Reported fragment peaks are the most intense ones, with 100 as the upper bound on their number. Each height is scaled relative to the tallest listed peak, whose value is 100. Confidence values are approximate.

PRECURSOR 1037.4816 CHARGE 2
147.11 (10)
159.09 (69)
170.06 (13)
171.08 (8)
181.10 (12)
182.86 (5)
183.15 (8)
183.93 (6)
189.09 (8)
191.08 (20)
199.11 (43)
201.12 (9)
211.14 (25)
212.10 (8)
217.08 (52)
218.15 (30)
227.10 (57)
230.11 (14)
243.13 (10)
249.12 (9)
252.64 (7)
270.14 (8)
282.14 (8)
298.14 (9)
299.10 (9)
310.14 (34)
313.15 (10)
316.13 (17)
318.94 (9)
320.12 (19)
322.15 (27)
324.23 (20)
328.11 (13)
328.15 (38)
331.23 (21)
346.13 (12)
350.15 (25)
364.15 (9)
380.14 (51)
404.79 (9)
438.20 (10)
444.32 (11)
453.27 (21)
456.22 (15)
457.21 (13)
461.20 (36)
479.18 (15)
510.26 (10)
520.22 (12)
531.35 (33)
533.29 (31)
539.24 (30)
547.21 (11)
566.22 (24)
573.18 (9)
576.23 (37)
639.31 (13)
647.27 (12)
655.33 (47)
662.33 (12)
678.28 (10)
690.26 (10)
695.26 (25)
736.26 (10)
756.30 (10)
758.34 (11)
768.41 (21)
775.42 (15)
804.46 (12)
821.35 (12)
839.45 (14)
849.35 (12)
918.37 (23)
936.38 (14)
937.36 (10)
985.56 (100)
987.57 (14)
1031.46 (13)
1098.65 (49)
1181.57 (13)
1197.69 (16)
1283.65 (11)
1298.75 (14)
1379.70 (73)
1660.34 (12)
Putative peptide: TDYWEPTFDDC(+57.02)ISLLAK
P(correct): 99%
Mods: carbamidomethylation on C11
Calculated mass: 2072.9401 Da
Error: +4.1 ppm
Share of listed intensity explained: 36%
Backbone bonds with an ion: 11 of 16
Protein match: Citrate synthase (MMYC01_201305, A0A175WEW3)
Protein positions: 199-215
Species: Madurella mycetomatis
Measured neutral mass: 2072.949 Da
Order not shown by the fragments: T1-D2, P6-T7, F8-D10, C11-I12
Interpreted peaks: 147.11 is y1 +K | 218.15 is y2 +A | 331.23 is y3 +L | 444.32 is y4 +L | 531.35 is y5 +S | 804.46 is y7 +C(+57.02)I | 1181.57 is y10 +FDD | 1379.70 is y12 +PT | 217.08 is b2 +TD | 380.14 is b3 +Y | 566.22 is b4 +W | 695.26 is b5 +E | 201.12 is y2-NH3 | 189.09 is a2 | 310.14 is internal EPT-H2O | 328.15 is internal EPT | 364.15 is internal TFD | 461.20 is internal PTFD | 576.23 is internal PTFDD | 736.26 is internal PTFDDC(+57.02) | 159.09 is immonium W
Likely co-fragmented peptide: FGDPETQTVLPLLESDLAK/2 at m/z 1037.04, with 320.12 is b3 | 533.29 is y5 | 647.27 is b6 | 662.33 is y6 | 775.42 is y7 | 985.56 is y9 | 1298.75 is y12

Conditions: The sample is from Madurella mycetomatis. The digest was prepared with trypsin. Measured on Q Exactive (HCD).